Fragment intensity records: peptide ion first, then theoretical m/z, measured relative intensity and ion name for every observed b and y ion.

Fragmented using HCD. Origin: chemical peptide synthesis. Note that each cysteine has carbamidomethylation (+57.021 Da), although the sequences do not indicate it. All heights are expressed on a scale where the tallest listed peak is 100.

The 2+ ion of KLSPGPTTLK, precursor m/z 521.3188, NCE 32
147.11,21 = y1+
242.15,2 = b5++
242.19,21 = b2+
260.20,7 = y2+
329.22,16 = b3+
357.21,6 = y7++
361.24,3 = y3+
391.72,1 = b8++
400.73,4 = y8++
559.34,7 = y5+
616.37,16 = y6+
681.39,2 = b7+
713.42,78 = y7+
782.44,18 = b8+
800.45,100 = y8+
895.52,12 = b9+
913.54,40 = y9+

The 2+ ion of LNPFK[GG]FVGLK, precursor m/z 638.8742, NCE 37
147.11,33 = y1+
228.13,36 = b2+
260.20,10 = y2+
282.18,1 = y5++
317.22,30 = y3+
325.19,1 = b3+
416.29,20 = y4+
476.78,9 = y7++
525.31,100 = y8++
563.36,43 = y5+
582.33,2 = y9++
805.49,43 = y6+
952.56,44 = y7+
1049.61,73 = y8+
1163.66,3 = y9+

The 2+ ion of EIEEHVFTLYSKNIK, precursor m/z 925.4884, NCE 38
147.11,54 = y1+
243.13,32 = b2+
260.20,18 = y2+
374.24,59 = y3+
493.23,19 = b8++
502.33,17 = y4+
589.37,32 = y5+
638.28,100 = b5+
737.35,65 = b6+
752.43,25 = y6+
884.41,17 = b7+
985.46,26 = b8+
1098.55,18 = b9+
1113.63,41 = y9+

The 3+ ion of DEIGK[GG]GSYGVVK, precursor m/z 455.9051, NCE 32
147.11,30 = y1+
173.13,1 = y3++
245.08,77 = b2+
246.18,29 = y2+
283.17,3 = y5++
345.25,5 = y3+
358.16,3 = b3+
402.27,31 = y4+
415.18,2 = b4+
476.27,27 = y8++
504.78,17 = y9++
561.32,10 = y10++
565.33,19 = y5+
652.37,14 = y6+
709.39,100 = y7+
951.53,8 = y8+
1008.55,13 = y9+

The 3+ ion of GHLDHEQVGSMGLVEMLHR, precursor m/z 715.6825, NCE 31
175.12,45 = y1+
195.09,38 = b2+
308.17,10 = b3+
312.18,29 = y2+
392.71,12 = y6++
409.18,58 = b7++
423.20,9 = b4+
425.26,16 = y3+
449.25,8 = y7++
458.72,13 = b8++
477.76,9 = y8++
487.23,25 = b9++
530.74,39 = b10++
556.30,40 = y4+
560.26,9 = b5+
596.26,12 = b11++
615.31,6 = y11++
624.77,81 = b12++
685.35,100 = y5+
689.30,21 = b6+
730.85,6 = b14++
784.41,91 = y6+
793.39,4 = y14++
795.37,8 = b15++
817.36,25 = b7+
897.50,22 = y7+
916.43,21 = b8+
917.43,9 = b17++
954.52,77 = y8+
973.45,12 = b9+
1044.51,4 = y18++
1060.48,10 = b10+
1085.56,22 = y9+
1172.59,10 = y10+
1229.61,34 = y11+
1248.54,23 = b12+
1328.68,6 = y12+
1361.63,8 = b13+

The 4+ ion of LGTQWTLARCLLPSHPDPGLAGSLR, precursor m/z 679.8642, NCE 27
171.11,17 = b2+
175.12,5 = y1+
272.16,8 = b3+
385.73,15 = y8++
400.22,7 = b4+
432.26,8 = y4+
491.77,22 = y10++
503.29,7 = y5+
560.30,5 = y11++
586.30,7 = b5+
594.30,3 = b10++
616.00,5 = y17+++
639.68,8 = y18+++
649.67,8 = b17+++
650.85,3 = b11++
652.34,35 = y13++
677.37,17 = y19+++
687.35,5 = b6+
707.39,2 = b12++
708.88,7 = y14++
711.05,50 = y20+++
765.43,3 = y15++
770.45,62 = y8+
773.08,100 = y21+++
810.42,13 = b23+++
815.77,38 = y22+++
845.44,3 = y16++
849.45,18 = y23+++
867.96,5 = b15++
868.46,65 = y24+++
871.47,2 = b8+
885.48,5 = y9+
974.00,3 = b17++
982.53,25 = y10+
1015.55,2 = y19++
1051.04,2 = b19++
1303.68,3 = y13+
1413.77,2 = b12+

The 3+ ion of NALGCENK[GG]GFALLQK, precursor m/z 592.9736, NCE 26
147.11,6 = y1+
186.09,34 = b2+
275.17,9 = y2+
299.17,23 = b3+
388.26,13 = y3+
501.23,1 = b8++
501.34,8 = y4+
509.81,5 = y8++
566.83,4 = y9++
572.38,17 = y5+
603.27,1 = b10++
631.35,4 = y10++
711.36,11 = y11++
719.45,10 = y6+
739.87,100 = y12++
759.31,2 = b7+
776.47,34 = y7+
796.42,100 = y13++
831.94,9 = y14++
1018.60,3 = y8+
1132.65,3 = y9+
1261.69,2 = y10+

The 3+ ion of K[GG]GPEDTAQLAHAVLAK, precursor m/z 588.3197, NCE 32
147.11,38 = y1+
218.15,33 = y2+
300.17,32 = b2+
319.70,24 = y6++
331.23,24 = y3+
355.22,16 = y7++
371.67,7 = b6++
407.19,11 = b7++
411.76,10 = y8++
430.30,19 = y4+
471.22,10 = b8++
475.79,7 = y9++
501.34,31 = y5+
511.31,8 = y10++
526.26,10 = b4+
527.76,3 = b9++
561.84,12 = y11++
619.35,16 = y12++
631.81,17 = b11++
638.40,64 = y6+
641.29,19 = b5+
667.33,37 = b12++
683.87,7 = y13++
709.44,81 = y7+
716.86,34 = b13++
732.40,100 = y14++
742.34,26 = b6+
760.91,48 = y15++
773.40,14 = b14++
808.92,8 = b15++
813.37,33 = b7+
822.52,45 = y8+
941.43,35 = b8+
950.58,22 = y9+
1021.62,12 = y10+
1054.52,6 = b9+
1122.66,6 = y11+
1125.55,8 = b10+
1237.69,7 = y12+
1366.73,3 = y13+

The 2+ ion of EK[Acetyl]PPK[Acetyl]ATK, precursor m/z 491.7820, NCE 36
147.11,3 = y1+
248.16,3 = y2+
293.68,2 = y5++
300.16,10 = b2+
319.20,5 = y3+
342.21,16 = y6++
489.30,6 = y4+
586.36,32 = y5+
683.41,100 = y6+

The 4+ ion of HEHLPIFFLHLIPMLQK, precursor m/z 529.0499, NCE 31
147.11,16 = y1+
202.59,10 = b3++
259.13,13 = b4++
267.11,20 = b2+
275.17,9 = y2+
307.66,21 = b5++
308.68,9 = y5++
364.20,10 = b6++
388.26,10 = y3+
404.17,56 = b3+
424.56,26 = b10+++
437.73,10 = b7++
462.26,10 = b11+++
490.29,11 = y8++
500.63,3 = y12+++
511.27,26 = b8++
517.25,59 = b4+
532.98,25 = y13+++
546.83,7 = y9++
567.81,14 = b9++
616.35,100 = y5+
620.37,9 = y10++
636.34,26 = b10++
659.38,3 = y16+++
692.88,12 = b11++
693.90,46 = y11++
729.43,26 = y6+
749.42,15 = b12++
750.44,18 = y12++
798.97,28 = y13++
842.52,20 = y7+
863.47,7 = b14++
874.46,3 = b7+
979.58,13 = y8+
1021.53,6 = b8+
1092.66,3 = y9+
1134.61,7 = b9+